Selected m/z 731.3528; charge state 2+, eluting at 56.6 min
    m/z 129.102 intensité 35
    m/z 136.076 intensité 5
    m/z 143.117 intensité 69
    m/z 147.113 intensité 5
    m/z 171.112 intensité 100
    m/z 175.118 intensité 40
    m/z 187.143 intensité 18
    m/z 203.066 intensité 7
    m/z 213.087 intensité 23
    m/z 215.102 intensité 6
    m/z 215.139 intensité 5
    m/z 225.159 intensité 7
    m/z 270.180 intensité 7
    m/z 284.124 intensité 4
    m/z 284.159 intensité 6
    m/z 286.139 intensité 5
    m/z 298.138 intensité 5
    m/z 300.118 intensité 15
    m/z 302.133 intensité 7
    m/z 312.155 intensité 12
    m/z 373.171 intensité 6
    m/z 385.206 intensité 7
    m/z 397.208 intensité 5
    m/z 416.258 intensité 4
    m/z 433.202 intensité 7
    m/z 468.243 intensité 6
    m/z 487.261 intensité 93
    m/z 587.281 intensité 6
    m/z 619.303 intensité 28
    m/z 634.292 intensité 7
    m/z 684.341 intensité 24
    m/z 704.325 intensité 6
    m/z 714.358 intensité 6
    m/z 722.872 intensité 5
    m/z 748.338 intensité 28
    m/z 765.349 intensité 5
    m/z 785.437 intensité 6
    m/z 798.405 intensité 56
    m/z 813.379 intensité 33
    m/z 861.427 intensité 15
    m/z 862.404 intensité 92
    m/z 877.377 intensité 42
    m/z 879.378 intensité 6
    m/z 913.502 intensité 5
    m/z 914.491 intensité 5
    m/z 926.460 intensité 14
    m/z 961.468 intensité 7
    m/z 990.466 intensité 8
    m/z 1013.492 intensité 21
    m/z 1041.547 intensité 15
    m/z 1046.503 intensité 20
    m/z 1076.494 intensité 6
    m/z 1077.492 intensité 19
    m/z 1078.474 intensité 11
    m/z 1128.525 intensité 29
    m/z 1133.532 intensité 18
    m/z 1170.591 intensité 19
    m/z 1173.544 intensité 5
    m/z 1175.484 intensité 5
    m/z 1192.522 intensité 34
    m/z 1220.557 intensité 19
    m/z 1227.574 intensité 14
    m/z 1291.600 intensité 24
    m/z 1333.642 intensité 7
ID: VAVN[Deamidated]SLENM[Oxidation]PSQR
Confidence in the match: 0.99
PTMs: deamidation on N4 and oxidation on M9; Chemical formula: C59H100N18O23S; Intensity explained: 55%; Cleavages seen: 9 of 12; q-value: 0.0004; Protein: Protein LDB19 (LDB19, Q12502); Residues: 380-392; Order not shown by the fragments: V1-A2, P10-Q12
Assignments: 143.117 -> a2, 171.112 -> b2, 175.118 -> y1, 203.066 -> int. N[Deamidated]S, 215.102 -> int. VN[Deamidated], 270.180 -> b3, 284.124 -> int. VN[Deamidated]S-H2O, 286.139 -> int. AVN[Deamidated], 302.133 -> int. VN[Deamidated]S, 373.171 -> int. AVN[Deamidated]S, 385.206 -> b4, 487.261 -> y4, 634.292 -> y5, 684.341 -> y6-CH4SO, 714.358 -> b7, 748.338 -> y6, 813.379 -> y7-CH4SO, 877.377 -> y7, 926.460 -> y8-CH4SO, 990.466 -> y8, 1013.492 -> y9-CH4SO, 1077.492 -> y9, 1128.525 -> y10-CH4SO, 1175.484 -> y10-NH3, 1192.522 -> y10, 1291.600 -> y11

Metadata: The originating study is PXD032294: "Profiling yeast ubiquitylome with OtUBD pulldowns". Organism(s): Saccharomyces cerevisiae. Conditions of this sample: material: whole cell lysate, affinity pulldown eluate; medium: YPD; time: mid-exponential phase. Protein digestion was performed with trypsin. The mass spectrometer used for acquisition was Q Exactive.